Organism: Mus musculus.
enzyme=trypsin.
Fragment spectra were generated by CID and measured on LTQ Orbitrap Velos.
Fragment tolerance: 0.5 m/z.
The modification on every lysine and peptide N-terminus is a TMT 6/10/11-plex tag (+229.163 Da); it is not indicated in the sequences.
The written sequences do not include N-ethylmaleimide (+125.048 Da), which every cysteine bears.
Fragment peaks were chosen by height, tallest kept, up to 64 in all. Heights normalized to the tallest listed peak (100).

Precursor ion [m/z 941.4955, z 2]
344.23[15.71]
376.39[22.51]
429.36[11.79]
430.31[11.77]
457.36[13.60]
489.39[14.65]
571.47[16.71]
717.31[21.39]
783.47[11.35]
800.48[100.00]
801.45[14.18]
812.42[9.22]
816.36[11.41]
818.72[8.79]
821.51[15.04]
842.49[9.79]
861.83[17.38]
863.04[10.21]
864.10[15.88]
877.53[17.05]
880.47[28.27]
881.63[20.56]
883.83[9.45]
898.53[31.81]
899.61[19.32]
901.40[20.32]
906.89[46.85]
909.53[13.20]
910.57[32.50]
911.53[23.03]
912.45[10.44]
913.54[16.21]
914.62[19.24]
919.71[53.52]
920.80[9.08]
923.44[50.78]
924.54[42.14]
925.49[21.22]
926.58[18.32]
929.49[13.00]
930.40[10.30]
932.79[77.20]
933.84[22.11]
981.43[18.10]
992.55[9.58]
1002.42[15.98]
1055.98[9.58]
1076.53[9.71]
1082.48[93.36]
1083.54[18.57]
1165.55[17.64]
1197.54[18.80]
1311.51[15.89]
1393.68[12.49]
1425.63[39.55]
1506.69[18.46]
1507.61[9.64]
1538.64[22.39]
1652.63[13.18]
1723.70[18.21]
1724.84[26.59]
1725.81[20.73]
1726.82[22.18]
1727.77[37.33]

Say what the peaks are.
489.39	y2+
717.31	y3+
880.47	y4+
981.43	y5+
1082.48	y6+
1197.54	y7+
1311.51	y8+
1425.63	y9+
1538.64	y10+
344.23	b1+
457.36	b2+
800.48	b5+
901.40	b6+
1002.42	b7+
1165.55	b8+
1393.68	b9+
1506.69	b10+
429.36	a2+
932.79	precursor-H2O++
801.45	b5+ isotope
881.63	y4+ isotope
1083.54	y6+ isotope
1507.61	b10+ isotope

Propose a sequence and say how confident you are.
NINNDTTYCIK
ID confidence: very strong